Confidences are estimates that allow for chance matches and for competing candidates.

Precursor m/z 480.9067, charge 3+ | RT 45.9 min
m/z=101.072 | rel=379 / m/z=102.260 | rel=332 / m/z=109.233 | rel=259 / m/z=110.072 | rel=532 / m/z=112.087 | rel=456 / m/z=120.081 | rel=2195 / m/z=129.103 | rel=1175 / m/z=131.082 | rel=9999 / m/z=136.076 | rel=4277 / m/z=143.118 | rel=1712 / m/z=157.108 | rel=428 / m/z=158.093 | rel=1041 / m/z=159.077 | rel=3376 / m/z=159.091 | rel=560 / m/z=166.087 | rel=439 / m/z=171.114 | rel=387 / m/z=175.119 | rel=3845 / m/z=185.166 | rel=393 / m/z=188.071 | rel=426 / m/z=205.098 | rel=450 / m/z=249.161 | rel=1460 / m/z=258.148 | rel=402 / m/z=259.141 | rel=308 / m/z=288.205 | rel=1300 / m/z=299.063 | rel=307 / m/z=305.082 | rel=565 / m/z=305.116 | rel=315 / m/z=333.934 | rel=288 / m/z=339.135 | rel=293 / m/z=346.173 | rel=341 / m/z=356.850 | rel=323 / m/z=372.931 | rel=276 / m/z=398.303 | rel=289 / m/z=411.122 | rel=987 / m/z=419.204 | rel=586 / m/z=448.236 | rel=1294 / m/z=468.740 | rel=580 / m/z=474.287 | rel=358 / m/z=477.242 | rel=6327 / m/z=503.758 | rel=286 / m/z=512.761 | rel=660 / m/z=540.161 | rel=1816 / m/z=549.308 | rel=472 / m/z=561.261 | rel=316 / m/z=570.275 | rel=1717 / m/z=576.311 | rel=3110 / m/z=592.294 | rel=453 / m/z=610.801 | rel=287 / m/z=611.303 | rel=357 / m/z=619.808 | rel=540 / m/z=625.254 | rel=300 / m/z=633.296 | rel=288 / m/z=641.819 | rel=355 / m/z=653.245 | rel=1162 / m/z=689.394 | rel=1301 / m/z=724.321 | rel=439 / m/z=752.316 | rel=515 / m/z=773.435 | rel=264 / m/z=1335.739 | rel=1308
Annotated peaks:
175.119,y1
477.242,y5
576.311,y6
689.394,y7
592.294,y11++
641.819,y12++
159.077,b2
258.148,b3
411.122,b4
540.161,b5
653.245,b6
752.316,b7
157.108,y1-H2O
158.093,y1-NH3
259.141,y2-NH3
346.173,y3-NH3
131.082,a2
625.254,a6
724.321,a7
143.118,internal AV-CO
171.114,internal AV
112.087,R-NH3 immonium
Candidate: SAVDEIVLVGGSTR with a calcium ion in place of two protons (+37.947 Da); the site is not settled
Est. probability: 90%
Source protein: non-chaperonin molecular chaperone ATPase (SMACR_04972, A0A8S8ZGD3)
Position in protein: 418-431
Measured neutral mass: 1439.698 Da

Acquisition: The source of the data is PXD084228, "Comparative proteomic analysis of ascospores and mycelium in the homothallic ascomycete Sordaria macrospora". The origin of the sample is Sordaria macrospora. Conditions of this sample: genotype: wild type; medium: SWG medium. Proteins were proteolysed with trypsin. The instrument was Q Exactive HF, and the fragmentation method was HCD.